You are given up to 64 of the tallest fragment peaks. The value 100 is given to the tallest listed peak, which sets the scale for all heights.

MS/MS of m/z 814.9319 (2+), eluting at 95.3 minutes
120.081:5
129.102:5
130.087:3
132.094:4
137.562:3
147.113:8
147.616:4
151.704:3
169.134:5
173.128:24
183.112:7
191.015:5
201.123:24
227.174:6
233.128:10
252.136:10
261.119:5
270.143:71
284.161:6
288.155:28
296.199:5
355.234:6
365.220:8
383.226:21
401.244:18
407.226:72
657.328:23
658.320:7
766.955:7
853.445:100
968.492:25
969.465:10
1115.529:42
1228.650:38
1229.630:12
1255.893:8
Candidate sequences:
- LSSILFDPVSYPYK - 99%
Modified residues: none | Chemical formula: C79H117N15O22 | Matched intensity: 72% | Bond coverage: 8 of 13 | Taxon: Saccharomyces cerevisiae | Measured neutral mass: 1627.849 Da | Residues the ladder does not order: L1-S2, F6-D7, P8-V9, S10-Y11, P12-Y13
Peak identities:
- 147.113: y1 +K
- 407.226: y3 +PY
- 657.328: y5 +SY
- 853.445: y7 +PV
- 1115.529: y9 +FD
- 201.123: b2 +LS
- 288.155: b3 +S
- 401.244: b4 +I
- 129.102: y1-H2O
- 130.087: y1-NH3
- 183.112: b2-H2O
- 270.143: b3-H2O
- 383.226: b4-H2O
- 173.128: a2
- 227.174: int. IL
- 284.161: int. PVS
- 120.081: F immonium

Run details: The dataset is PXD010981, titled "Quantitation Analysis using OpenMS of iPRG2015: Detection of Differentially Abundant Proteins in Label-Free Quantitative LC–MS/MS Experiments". The analysed material came from Saccharomyces cerevisiae. Experimental condition: strain: S288c (ATCC 204508); material: tryptic digest of whole cells with spiked-in protein digests; spike-in mixture: sample 1. Proteolysis: trypsin. Fragmentation was carried out by HCD, with Q Exactive as the instrument.